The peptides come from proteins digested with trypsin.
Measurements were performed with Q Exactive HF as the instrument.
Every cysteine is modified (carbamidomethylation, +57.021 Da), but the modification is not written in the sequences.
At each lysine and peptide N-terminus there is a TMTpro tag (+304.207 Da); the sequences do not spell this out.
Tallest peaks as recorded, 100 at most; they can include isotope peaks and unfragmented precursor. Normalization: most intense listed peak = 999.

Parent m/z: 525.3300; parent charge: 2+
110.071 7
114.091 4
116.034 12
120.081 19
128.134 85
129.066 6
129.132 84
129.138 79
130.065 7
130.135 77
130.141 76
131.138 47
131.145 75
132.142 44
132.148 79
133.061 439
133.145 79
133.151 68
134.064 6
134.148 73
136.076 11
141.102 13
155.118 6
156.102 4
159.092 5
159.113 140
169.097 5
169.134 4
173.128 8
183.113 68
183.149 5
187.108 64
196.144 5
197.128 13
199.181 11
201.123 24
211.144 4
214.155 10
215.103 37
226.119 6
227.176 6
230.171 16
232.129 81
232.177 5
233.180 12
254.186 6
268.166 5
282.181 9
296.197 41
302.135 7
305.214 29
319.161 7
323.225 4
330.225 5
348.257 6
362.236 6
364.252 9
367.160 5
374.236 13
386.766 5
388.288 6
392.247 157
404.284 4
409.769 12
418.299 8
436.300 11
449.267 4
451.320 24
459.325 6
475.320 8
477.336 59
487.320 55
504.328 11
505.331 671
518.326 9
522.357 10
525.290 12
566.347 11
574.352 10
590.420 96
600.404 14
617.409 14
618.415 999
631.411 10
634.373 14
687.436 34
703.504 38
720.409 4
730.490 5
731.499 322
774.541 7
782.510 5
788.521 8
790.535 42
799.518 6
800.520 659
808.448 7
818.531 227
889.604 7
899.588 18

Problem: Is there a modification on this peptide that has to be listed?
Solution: No, none to report.

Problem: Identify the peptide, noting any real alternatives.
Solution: SLLLSVN (0.95)

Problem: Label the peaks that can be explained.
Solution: 116.03 = y1-NH3+, 128.13 = tag reporter, 129.13 = tag reporter, 129.14 = tag reporter, 130.14 = tag reporter, 130.14 = tag reporter, 131.14 = tag reporter, 131.15 = tag reporter, 132.14 = tag reporter, 132.15 = tag reporter, 133.15 = tag reporter, 133.15 = tag reporter, 134.15 = tag reporter, 159.11 = internal-SV-CO, 169.10 = internal-SV-H2O, 173.13 = internal-LS-CO, 183.11 = internal-LS-H2O, 187.11 = internal-SV, 199.18 = internal-LL-CO, 201.12 = internal-LS, 215.10 = y2-NH3+, 227.18 = internal-LL, 232.13 = y2+, 302.14 = y3-NH3+, 305.21 = whole tag, 319.16 = y3+, 364.25 = a1+, 392.25 = b1+, 477.34 = a2+, 487.32 = b2-H2O+, 505.33 = b2+, 590.42 = a3+, 600.40 = b3-H2O+, 618.42 = b3+, 703.50 = a4+, 731.50 = b4+, 790.54 = a5+, 800.52 = b5-H2O+, 818.53 = b5+, 899.59 = b6-H2O+

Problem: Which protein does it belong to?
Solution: Glucosidase II alpha subunit (Ganab, D3ZAN3), residues 165 to 171.

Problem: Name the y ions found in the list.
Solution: y2 and y3.